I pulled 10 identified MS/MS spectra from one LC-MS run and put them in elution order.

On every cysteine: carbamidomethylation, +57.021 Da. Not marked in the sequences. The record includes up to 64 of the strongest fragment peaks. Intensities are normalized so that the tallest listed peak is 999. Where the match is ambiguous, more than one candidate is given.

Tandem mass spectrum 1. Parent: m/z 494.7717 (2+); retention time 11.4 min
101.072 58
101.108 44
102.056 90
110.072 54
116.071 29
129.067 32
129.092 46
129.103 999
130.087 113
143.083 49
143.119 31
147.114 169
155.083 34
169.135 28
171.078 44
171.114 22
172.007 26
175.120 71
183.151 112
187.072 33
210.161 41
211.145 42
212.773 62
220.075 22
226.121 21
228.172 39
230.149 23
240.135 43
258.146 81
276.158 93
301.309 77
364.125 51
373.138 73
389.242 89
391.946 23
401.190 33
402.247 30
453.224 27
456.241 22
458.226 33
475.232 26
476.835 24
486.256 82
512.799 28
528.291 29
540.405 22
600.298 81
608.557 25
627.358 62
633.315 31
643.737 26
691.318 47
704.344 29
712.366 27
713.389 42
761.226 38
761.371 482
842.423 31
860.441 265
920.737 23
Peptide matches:
#1 KVGAEDIEK	firm
Organism: Homo sapiens
Matched peaks: y(1) (147.114) | y(2) (276.158) | y(3) (389.242) | y(5) (633.315) | y(6) (704.344) | y(7) (761.371) | y(8) (860.441) | b(2) (228.172) | b(6) (600.298) | b(7) (713.389) | b(8) (842.423) | y(1)-H2O (129.103) | y(1)-NH3 (130.087) | y(2)-H2O (258.146) | b(2)-H2O (210.161) | b(2)-NH3 (211.145) | a(1) (101.108) | precursor-NH3^2+ (486.256) | GAED internal (373.138) | imm. E (102.056)

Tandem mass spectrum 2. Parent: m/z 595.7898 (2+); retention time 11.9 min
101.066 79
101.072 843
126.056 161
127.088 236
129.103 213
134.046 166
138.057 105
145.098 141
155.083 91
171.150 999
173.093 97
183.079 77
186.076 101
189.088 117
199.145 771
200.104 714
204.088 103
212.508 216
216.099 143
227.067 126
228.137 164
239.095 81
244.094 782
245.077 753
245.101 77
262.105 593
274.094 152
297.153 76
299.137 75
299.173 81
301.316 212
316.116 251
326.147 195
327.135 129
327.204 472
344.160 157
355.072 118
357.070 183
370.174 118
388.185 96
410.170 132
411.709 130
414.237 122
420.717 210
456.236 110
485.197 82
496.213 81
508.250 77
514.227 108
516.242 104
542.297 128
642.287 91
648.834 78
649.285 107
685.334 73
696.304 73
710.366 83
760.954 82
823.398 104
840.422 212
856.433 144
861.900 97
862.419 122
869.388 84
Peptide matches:
#1 VVQSQGTGTAQD	firm
Organism: Homo sapiens
Matched peaks: y(1) (134.046) | y(2) (262.105) | y(7) (649.285) | b(2) (199.145) | b(3) (327.204) | b(4) (414.237) | b(5) (542.297) | y(2)-H2O (244.094) | y(2)-NH3 (245.077) | y(3)-NH3 (316.116) | b(9)-H2O (840.422) | a(2) (171.150) | TA-CO internal (145.098) | TA-H2O internal (155.083) | TA internal (173.093) | AQ internal (200.104) | QS internal (216.099) | VQ internal (228.137) | QSQ-H2O internal (326.147) | QSQ internal (344.160) | imm. Q (101.072)

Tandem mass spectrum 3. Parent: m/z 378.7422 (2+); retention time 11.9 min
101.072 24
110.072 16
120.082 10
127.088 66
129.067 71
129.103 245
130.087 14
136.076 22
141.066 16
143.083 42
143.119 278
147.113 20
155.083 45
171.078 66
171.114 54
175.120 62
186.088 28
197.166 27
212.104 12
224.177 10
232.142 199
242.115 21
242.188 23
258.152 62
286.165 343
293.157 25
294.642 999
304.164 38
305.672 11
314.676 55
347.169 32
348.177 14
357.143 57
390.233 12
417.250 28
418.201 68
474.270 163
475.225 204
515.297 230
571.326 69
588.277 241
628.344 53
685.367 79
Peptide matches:
#1 KIPSVGR	good
Organism: Homo sapiens
Matched peaks: y(1) (175.120) | y(2) (232.142) | y(5) (515.297) | y(5)^2+ (258.152) | b(2) (242.188) | b(2)-H2O (224.177)

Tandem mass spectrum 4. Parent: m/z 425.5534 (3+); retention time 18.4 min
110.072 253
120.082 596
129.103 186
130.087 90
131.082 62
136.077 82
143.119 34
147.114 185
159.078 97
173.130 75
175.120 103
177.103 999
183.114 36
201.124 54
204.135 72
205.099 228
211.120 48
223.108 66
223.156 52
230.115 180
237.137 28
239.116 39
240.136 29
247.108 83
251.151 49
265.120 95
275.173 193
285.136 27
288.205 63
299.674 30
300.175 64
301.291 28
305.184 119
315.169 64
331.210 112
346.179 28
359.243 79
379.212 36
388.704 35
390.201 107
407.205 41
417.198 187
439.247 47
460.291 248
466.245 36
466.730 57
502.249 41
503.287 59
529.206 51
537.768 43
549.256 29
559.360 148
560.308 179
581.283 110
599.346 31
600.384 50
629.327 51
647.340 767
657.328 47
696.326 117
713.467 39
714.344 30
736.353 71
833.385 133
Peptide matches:
#1 ISAAVHFEDTGK	firm
Organism: Homo sapiens
Matched peaks: y(1) (147.114) | y(2) (204.135) | y(3) (305.184) | y(5) (549.256) | y(6) (696.326) | y(7) (833.385) | y(7)^2+ (417.198) | y(8)^2+ (466.730) | y(9)^2+ (502.249) | y(10)^2+ (537.768) | y(11)^2+ (581.283) | b(2) (201.124) | y(1)-H2O (129.103) | y(1)-NH3 (130.087) | b(2)-H2O (183.114) | a(2) (173.130) | SAA internal (230.115) | AAVH internal (379.212) | HFED internal (529.206) | imm. H (110.072) | imm. F (120.082)
Probable co-eluting peptide: GFSGLDGAK [z=2] - b(2) (205.099) | y(3) (275.173) | y(4) (390.201) | y(5) (503.287) | y(6) (560.308) | y(7) (647.340)

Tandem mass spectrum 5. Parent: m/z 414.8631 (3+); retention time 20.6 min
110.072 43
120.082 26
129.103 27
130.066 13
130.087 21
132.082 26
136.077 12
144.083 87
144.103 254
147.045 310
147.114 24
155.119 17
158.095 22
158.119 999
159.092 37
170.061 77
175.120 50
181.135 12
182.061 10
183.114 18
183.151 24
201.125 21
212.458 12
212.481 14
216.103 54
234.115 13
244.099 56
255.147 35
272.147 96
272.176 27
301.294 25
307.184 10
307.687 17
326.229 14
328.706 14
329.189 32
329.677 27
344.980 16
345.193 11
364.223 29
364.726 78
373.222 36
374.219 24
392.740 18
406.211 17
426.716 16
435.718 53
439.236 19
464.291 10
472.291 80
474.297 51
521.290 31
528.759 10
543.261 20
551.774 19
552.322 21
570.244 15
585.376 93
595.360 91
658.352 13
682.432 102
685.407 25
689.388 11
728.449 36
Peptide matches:
#1 WADPDHFAQR	good
Organism: Homo sapiens
Matched peaks: y(1) (175.120) | y(3) (374.219) | y(4) (521.290) | y(5) (658.352) | y(5)^2+ (329.677) | y(7)^2+ (435.718) | y(9)^2+ (528.759) | y(1)-NH3 (158.095) | y(7)-H2O^2+ (426.716) | imm. H (110.072) | imm. F (120.082) | imm. W (159.092)

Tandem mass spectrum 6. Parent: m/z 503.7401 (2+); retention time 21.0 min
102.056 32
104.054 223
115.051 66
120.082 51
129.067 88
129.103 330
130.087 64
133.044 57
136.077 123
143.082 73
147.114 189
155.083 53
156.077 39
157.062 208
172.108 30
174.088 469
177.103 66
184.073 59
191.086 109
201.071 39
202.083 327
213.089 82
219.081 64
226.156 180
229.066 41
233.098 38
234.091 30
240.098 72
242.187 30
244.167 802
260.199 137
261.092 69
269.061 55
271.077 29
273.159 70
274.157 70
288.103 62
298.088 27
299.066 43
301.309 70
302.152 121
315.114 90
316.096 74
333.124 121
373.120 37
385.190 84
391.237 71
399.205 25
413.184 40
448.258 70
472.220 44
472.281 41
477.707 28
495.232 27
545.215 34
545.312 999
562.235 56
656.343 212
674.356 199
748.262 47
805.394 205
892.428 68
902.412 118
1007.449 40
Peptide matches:
#1 NSMEPGFPK	firm
Organism: Homo sapiens
Matched peaks: y(1) (147.114) | y(2) (244.167) | y(3) (391.237) | y(4) (448.258) | y(5) (545.312) | y(5)^2+ (273.159) | y(6) (674.356) | y(7) (805.394) | y(8) (892.428) | b(2) (202.083) | b(3) (333.124) | y(1)-H2O (129.103) | y(1)-NH3 (130.087) | y(2)-H2O (226.156) | y(6)-H2O (656.343) | b(2)-H2O (184.073) | b(3)-H2O (315.114) | b(3)-NH3 (316.096) | a(2) (174.088) | PG internal (155.083) | SM-CO internal (191.086) | SM-H2O internal (201.071) | SM internal (219.081) | ME-CO internal (233.098) | ME internal (261.092) | PGF internal (302.152) | PGFP internal (399.205) | imm. E (102.056) | imm. M (104.054) | imm. F (120.082)

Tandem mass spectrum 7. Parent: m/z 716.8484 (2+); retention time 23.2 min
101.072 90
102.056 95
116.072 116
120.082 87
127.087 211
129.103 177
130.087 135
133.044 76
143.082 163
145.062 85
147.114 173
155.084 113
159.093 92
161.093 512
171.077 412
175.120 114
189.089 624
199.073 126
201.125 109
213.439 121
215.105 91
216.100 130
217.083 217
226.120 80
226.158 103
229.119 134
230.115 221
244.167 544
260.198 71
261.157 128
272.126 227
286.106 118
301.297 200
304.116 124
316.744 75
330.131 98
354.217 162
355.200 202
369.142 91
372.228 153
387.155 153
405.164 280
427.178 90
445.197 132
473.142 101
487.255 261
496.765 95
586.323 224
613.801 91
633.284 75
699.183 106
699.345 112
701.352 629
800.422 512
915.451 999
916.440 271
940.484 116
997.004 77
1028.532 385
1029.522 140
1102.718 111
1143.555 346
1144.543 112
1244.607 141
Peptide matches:
#1 TSTDLDVDVDQPK	firm
Organism: Homo sapiens
Matched peaks: y(1) (147.114) | y(2) (244.167) | y(3) (372.228) | y(4) (487.255) | y(5) (586.323) | y(6) (701.352) | y(7) (800.422) | y(8) (915.451) | y(9) (1028.532) | y(10) (1143.555) | y(11) (1244.607) | b(2) (189.089) | b(4) (405.164) | b(6) (633.284) | y(1)-H2O (129.103) | y(1)-NH3 (130.087) | y(2)-H2O (226.158) | y(3)-H2O (354.217) | y(3)-NH3 (355.200) | y(11)-H2O^2+ (613.801) | b(2)-H2O (171.077) | b(3)-H2O (272.126) | b(4)-H2O (387.155) | a(2) (161.093) | TD-H2O internal (199.073) | DL-CO internal (201.125) | DV internal (215.105) | TD internal (217.083) | QP internal (226.120) | DL internal (229.119) | STD-H2O internal (286.106) | STD internal (304.116) | DVD internal (330.131) | TDLD internal (445.197) | imm. Q (101.072)

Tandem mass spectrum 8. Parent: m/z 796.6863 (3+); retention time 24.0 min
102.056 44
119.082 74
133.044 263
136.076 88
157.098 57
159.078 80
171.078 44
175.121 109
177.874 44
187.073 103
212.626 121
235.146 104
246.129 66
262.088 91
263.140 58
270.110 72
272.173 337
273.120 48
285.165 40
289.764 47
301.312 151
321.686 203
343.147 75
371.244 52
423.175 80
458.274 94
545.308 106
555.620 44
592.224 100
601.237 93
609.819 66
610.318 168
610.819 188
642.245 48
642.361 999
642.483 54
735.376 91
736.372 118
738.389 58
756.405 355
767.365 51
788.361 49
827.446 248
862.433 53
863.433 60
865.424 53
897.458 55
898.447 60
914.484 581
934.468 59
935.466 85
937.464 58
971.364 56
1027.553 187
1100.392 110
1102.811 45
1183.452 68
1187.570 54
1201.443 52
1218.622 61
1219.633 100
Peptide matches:
#1 VYCNM(ox)ETGETCISANPSSVPR	firm
Organism: Homo sapiens
Matched peaks: y(1) (175.121) | y(2) (272.173) | y(3) (371.244) | y(4) (458.274) | y(5) (545.308) | y(6) (642.361) | y(6)^2+ (321.686) | y(7) (756.405) | y(8) (827.446) | y(9) (914.484) | y(10) (1027.553) | y(11) (1187.570) | y(15)^2+ (788.361) | b(2) (263.140) | b(3) (423.175) | b(8) (971.364) | b(9) (1100.392) | b(10) (1201.443) | y(7)-H2O (738.389) | y(9)-NH3 (897.458) | b(10)-H2O (1183.452) | a(2) (235.146) | TG internal (159.078) | GE internal (187.073) | NM(ox) internal (262.088) | SAN internal (273.120) | imm. E (102.056) | imm. C(cam) (133.044) | imm. Y (136.076)

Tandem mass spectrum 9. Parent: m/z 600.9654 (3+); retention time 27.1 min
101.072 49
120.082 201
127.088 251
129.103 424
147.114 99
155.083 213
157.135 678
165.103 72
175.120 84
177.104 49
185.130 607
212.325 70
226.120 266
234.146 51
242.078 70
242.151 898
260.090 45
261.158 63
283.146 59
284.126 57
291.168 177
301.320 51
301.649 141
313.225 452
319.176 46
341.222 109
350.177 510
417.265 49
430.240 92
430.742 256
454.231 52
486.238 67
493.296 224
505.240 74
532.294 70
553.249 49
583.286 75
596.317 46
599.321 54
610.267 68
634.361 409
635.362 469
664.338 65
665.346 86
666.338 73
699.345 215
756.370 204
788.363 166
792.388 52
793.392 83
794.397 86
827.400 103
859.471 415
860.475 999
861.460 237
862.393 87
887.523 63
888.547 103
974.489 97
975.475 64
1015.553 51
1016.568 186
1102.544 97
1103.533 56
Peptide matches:
#1 GPPGPM(ox)GPPGLAGPPGESGR	firm
Organism: Homo sapiens
Matched peaks: y(1) (175.120) | y(3) (319.176) | y(5) (505.240) | y(6)^2+ (301.649) | y(7) (699.345) | y(7)^2+ (350.177) | y(8) (756.370) | y(9) (827.400) | y(13)^2+ (596.317) | b(2) (155.083) | b(6) (553.249) | b(7) (610.267) | b(11) (974.489) | b(13) (1102.544) | a(2) (127.088)

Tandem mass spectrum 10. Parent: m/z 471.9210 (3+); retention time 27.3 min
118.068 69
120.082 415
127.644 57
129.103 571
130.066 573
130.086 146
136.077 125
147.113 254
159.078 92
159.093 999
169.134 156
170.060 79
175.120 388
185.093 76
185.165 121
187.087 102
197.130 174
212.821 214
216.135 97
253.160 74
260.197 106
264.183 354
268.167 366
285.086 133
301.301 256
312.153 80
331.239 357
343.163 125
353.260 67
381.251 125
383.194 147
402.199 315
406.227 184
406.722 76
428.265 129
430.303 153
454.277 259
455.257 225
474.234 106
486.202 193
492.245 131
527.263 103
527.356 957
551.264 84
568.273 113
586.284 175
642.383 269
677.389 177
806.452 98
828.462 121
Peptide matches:
#1 SKDAPSWDPVALK	firm
Organism: Homo sapiens
Matched peaks: y(1) (147.113) | y(2) (260.197) | y(4) (430.303) | y(5) (527.356) | y(5)^2+ (264.183) | y(6) (642.383) | y(7) (828.462) | b(2) (216.135) | b(4) (402.199) | b(6) (586.284) | y(1)-H2O (129.103) | y(1)-NH3 (130.086) | y(7)-NH3^2+ (406.227) | b(6)-H2O (568.273) | PV-CO internal (169.134) | PS internal (185.093) | PV internal (197.130) | PVA internal (268.167) | DPV internal (312.153) | PVAL internal (381.251) | DPVA internal (383.194) | PSWD internal (486.202) | imm. W (159.093)

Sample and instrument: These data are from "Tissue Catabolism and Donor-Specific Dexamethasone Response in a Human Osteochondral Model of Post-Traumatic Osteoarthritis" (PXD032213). This sample is of Homo sapiens origin. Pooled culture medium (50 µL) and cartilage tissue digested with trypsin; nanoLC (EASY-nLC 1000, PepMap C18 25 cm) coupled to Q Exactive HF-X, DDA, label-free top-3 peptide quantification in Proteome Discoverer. Sample details: material: explant culture medium; clinical group: normal (Collins grade 0-1); treatment: mechanical injury + TNF-alpha/IL-6/sIL-6R; dose: 60% strain impact; 25 ng/mL TNF-alpha + 50 ng/mL IL-6 + 250 ng/mL sIL-6R; time: pooled medium days 3-21; medium: low-glucose phenol red-free DMEM. Protease for the digest: trypsin. Spectra were recorded on Q Exactive HF-X using HCD fragmentation.